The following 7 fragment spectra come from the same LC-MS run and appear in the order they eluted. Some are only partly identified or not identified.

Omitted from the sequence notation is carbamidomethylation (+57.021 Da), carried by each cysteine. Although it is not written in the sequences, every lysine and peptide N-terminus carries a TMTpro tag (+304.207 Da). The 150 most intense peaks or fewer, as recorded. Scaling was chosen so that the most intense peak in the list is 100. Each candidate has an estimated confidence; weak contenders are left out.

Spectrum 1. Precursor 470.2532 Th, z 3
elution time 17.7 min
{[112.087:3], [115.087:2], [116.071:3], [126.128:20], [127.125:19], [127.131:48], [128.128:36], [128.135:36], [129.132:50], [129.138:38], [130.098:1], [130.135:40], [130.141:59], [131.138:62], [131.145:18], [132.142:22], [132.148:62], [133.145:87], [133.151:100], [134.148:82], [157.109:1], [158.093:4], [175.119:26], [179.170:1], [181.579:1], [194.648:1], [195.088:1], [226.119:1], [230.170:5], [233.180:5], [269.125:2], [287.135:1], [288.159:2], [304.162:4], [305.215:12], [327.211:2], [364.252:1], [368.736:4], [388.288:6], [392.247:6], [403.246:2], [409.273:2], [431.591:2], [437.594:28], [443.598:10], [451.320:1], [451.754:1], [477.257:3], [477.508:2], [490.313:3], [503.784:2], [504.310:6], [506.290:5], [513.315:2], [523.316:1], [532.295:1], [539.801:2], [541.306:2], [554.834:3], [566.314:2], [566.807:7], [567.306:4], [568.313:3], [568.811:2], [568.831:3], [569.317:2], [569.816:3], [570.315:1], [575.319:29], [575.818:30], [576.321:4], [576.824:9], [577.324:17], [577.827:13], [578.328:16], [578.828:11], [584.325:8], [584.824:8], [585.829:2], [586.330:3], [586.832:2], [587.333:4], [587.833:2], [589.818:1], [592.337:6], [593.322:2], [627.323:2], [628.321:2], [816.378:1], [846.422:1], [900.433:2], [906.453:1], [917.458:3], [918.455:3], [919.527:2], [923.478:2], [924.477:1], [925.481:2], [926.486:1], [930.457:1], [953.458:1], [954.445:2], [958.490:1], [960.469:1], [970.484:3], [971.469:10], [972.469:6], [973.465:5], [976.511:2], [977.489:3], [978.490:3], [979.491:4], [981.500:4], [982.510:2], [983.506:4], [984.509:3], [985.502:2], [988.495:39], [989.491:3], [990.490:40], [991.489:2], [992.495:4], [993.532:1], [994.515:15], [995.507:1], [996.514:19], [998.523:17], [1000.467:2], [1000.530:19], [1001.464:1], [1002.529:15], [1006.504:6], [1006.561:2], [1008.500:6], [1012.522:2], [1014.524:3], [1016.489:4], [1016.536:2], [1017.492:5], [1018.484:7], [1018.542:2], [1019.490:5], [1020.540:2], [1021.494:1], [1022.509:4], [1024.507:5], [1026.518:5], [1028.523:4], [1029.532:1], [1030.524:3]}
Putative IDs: no reliable match

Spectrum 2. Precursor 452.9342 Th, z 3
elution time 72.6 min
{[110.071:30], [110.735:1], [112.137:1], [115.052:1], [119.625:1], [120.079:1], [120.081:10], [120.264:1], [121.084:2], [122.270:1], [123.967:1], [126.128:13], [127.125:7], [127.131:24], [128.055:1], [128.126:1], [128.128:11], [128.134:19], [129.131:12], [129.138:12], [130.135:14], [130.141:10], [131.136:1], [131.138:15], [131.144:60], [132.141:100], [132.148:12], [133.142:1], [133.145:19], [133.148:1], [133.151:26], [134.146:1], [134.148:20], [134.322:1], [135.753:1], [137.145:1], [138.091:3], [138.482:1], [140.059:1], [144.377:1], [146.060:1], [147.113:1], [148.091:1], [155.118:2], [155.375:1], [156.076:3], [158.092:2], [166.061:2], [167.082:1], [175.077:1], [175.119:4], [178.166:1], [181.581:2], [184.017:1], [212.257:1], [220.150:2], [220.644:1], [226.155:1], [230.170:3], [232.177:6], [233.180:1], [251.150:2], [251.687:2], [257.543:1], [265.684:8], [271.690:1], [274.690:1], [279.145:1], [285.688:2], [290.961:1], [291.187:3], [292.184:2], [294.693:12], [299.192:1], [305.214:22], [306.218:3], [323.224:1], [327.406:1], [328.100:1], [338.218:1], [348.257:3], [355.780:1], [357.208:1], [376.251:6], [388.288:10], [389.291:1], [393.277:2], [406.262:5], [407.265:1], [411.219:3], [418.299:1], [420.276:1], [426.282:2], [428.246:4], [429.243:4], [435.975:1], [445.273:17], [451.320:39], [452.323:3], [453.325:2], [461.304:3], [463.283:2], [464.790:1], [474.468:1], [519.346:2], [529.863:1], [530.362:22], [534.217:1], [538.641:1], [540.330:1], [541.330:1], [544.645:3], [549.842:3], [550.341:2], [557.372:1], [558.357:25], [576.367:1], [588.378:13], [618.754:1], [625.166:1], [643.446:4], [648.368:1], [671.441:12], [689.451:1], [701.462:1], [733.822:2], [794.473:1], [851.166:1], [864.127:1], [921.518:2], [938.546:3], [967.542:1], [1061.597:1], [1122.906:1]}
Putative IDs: unassigned

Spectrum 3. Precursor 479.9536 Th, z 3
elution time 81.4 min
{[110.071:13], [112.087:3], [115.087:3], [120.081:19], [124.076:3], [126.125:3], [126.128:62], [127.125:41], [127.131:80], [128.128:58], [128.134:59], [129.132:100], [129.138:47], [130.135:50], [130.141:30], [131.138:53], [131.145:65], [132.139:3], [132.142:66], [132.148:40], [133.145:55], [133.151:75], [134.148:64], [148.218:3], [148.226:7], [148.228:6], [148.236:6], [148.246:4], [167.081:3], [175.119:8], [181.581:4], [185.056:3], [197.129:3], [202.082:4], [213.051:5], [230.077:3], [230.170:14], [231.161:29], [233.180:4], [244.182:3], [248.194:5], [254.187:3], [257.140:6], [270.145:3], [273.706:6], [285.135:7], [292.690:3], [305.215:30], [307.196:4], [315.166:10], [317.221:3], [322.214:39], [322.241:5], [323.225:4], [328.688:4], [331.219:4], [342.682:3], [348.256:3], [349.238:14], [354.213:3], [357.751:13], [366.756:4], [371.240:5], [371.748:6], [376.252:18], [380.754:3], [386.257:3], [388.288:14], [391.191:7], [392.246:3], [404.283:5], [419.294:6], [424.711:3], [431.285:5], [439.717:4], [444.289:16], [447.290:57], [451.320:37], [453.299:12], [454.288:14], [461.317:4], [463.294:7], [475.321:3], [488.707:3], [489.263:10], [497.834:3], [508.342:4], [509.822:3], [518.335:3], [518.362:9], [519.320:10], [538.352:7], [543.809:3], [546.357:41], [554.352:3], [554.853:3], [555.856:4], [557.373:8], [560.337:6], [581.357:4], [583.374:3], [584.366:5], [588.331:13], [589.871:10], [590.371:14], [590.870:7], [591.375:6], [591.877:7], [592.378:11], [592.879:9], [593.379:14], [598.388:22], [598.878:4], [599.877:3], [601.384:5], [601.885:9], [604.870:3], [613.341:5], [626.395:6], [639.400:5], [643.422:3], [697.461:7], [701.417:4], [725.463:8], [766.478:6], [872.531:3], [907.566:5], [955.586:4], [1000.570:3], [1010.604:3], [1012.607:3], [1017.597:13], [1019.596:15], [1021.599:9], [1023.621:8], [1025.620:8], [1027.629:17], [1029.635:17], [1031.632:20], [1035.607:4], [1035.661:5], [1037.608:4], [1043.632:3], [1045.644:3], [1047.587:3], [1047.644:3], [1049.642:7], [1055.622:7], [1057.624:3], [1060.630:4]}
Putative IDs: unassigned

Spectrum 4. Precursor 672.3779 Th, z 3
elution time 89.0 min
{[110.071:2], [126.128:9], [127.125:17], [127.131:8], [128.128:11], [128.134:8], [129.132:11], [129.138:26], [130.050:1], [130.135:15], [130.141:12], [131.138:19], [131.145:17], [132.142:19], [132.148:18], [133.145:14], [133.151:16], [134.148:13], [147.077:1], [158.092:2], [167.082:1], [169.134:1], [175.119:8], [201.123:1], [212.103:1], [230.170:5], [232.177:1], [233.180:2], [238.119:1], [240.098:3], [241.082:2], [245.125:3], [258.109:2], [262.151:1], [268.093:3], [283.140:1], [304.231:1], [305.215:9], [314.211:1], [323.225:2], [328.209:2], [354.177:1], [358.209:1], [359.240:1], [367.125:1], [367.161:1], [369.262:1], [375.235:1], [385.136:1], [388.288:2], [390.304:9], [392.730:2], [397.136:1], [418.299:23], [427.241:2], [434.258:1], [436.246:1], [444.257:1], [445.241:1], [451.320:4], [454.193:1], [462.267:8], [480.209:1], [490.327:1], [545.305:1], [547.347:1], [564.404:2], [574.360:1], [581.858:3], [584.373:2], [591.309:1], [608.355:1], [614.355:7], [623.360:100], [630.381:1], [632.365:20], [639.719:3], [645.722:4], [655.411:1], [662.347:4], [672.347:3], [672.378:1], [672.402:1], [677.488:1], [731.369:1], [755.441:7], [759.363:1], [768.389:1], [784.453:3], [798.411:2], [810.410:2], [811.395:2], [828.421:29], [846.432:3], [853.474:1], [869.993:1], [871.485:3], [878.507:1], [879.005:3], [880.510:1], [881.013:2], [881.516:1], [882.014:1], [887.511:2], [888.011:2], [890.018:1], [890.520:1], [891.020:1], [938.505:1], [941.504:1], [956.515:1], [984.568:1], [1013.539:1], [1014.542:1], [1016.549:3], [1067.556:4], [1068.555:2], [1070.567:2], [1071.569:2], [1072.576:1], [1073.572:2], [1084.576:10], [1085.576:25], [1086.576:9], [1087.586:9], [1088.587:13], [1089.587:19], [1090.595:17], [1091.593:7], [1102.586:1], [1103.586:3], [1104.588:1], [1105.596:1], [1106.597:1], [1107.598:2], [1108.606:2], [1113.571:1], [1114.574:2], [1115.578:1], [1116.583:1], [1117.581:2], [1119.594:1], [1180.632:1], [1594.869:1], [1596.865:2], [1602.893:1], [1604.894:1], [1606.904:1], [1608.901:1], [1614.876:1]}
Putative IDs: no confident match

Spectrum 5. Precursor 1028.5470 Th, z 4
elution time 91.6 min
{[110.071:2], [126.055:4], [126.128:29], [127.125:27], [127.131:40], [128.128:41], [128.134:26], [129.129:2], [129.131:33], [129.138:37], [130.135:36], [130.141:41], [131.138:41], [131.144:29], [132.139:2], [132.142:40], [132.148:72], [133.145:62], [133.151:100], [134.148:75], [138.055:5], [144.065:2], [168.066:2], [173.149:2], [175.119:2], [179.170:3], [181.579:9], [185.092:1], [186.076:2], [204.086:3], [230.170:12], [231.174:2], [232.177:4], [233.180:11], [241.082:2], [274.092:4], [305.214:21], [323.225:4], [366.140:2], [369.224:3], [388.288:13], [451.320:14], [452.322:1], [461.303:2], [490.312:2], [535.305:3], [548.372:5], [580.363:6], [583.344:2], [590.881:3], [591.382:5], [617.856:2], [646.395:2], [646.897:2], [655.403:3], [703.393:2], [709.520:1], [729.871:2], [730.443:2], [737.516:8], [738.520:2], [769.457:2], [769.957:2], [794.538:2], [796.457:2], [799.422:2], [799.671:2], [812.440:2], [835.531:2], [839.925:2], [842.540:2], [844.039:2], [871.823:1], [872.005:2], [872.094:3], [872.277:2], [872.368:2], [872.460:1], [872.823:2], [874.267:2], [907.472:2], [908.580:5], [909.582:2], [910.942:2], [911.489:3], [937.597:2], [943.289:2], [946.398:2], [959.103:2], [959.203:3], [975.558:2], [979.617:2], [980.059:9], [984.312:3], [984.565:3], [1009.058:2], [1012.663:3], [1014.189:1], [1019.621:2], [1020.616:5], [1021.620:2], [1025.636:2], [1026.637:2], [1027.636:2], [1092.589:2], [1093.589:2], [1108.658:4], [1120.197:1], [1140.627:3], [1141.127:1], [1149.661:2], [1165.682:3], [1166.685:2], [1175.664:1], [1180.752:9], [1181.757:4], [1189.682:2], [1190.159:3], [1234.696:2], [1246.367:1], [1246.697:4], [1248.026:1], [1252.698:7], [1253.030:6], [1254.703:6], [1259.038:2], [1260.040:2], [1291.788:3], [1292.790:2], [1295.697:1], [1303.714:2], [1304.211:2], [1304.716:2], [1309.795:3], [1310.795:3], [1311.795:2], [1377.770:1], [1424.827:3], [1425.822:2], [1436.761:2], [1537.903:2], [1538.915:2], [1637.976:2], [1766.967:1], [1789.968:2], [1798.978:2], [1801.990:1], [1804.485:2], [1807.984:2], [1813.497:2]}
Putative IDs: unidentified

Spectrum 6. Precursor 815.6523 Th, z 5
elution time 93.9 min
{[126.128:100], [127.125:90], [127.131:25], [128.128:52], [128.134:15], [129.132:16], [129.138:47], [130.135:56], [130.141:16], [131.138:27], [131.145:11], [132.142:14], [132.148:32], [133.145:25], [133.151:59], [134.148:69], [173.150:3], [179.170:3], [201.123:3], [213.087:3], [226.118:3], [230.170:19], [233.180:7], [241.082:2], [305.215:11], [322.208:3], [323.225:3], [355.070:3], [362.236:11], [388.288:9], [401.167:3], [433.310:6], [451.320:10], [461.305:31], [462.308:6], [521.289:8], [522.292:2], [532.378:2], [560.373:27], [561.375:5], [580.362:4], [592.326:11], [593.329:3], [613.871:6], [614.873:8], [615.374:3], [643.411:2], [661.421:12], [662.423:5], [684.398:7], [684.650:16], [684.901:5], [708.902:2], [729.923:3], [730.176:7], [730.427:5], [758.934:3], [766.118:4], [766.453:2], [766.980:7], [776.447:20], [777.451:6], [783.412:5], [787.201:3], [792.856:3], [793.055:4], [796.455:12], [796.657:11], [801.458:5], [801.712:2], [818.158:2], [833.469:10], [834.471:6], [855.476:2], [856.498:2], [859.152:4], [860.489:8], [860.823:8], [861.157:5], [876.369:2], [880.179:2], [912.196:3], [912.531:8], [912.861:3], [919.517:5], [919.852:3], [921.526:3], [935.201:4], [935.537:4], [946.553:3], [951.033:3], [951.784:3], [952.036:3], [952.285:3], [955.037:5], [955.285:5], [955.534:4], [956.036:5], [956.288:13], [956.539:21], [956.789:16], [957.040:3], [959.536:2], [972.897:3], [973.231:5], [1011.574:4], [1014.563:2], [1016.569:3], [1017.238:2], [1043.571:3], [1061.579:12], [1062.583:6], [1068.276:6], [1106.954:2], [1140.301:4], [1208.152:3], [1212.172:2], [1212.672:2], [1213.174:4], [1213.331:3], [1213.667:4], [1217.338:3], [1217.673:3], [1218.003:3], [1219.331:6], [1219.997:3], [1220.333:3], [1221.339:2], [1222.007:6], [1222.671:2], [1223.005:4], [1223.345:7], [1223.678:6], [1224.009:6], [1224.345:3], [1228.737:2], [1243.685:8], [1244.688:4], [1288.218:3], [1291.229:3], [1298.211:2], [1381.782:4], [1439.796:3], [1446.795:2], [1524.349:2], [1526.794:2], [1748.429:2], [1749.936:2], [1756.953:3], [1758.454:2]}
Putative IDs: unidentified

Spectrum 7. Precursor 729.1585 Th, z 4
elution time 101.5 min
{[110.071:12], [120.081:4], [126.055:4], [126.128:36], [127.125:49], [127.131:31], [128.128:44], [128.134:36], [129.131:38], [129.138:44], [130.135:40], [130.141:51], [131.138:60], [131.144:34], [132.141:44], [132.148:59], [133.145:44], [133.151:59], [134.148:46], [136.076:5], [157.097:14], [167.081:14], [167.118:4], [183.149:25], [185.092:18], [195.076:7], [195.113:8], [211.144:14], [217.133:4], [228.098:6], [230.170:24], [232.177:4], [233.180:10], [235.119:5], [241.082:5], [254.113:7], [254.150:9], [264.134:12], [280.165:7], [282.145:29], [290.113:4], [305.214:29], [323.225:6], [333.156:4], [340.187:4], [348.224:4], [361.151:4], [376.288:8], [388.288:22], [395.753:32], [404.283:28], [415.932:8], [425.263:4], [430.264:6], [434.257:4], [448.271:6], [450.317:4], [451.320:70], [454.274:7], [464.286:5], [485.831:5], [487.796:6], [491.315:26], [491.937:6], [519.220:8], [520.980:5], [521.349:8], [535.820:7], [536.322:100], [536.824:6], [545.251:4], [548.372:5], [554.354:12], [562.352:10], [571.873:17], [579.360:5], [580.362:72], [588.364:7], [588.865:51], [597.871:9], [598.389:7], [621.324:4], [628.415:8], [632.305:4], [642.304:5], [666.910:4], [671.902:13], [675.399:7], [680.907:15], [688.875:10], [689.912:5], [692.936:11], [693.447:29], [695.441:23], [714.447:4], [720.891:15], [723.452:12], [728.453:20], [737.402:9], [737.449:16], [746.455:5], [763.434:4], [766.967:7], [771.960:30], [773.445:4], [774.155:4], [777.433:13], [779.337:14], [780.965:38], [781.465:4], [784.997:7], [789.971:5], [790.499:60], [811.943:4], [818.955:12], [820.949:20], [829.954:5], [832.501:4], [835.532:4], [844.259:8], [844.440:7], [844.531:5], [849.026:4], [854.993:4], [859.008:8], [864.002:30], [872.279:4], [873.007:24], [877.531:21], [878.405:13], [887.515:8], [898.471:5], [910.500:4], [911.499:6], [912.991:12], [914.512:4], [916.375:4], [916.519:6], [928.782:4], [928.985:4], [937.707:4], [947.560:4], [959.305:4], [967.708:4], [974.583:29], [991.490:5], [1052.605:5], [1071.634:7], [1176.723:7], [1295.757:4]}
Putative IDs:
1. VSPSKS[Phospho]PSLSPSPPSPLEK 75%
2. VSPSKSPSLS[Phospho]PSPPSPLEK 10%
3. VSPSKSPS[Phospho]LSPSPPSPLEK 10%
These differ only in where the modification sits.
Peak annotations for the first candidate:
mz,ion
451.320,y1
580.362,y2
693.447,y3
790.499,y4
395.753,y4++
877.531,y5
974.583,y6
487.796,y6++
1071.634,y7
536.322,y7++
404.283,b1
491.315,b2
588.364,b3
675.399,b4
554.354,b5++
829.954,b10++
562.352,y2-H2O
430.264,y5-H2O++
1176.723,b6-H3PO4
588.865,b6-H3PO4++
680.907,b8-H3PO4++
720.891,b8-H2O++
737.449,b9-H3PO4++
777.433,b9-H2O++
780.965,b10-H3PO4++
820.949,b10-H2O++
873.007,b12-H3PO4++
912.991,b12-H2O++
376.288,a1
157.097,int. SP-CO
167.081,int. SP-H2O
167.118,int. PP-CO
183.149,int. PL-CO
185.092,int. SP
195.113,int. PP
211.144,int. PL
264.134,int. PSP-H2O
282.145,int. PSP
340.187,int. PLE
621.324,int. PPSPLE
305.214,intact tag
126.128,reporter
127.125,reporter
127.131,reporter
128.128,reporter
128.134,reporter
129.131,reporter
129.138,reporter
130.135,reporter
130.141,reporter
131.138,reporter
131.144,reporter
132.141,reporter
132.148,reporter
133.145,reporter
133.151,reporter
134.148,reporter
536.824,y7++ isotope
781.465,b10-H3PO4++ isotope

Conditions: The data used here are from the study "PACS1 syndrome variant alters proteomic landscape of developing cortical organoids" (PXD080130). The sample was obtained from Homo sapiens. Recorded for this sample: material: cortical organoids. The digest was prepared with trypsin. Which instrument and fragmentation? Orbitrap Fusion Lumos and HCD.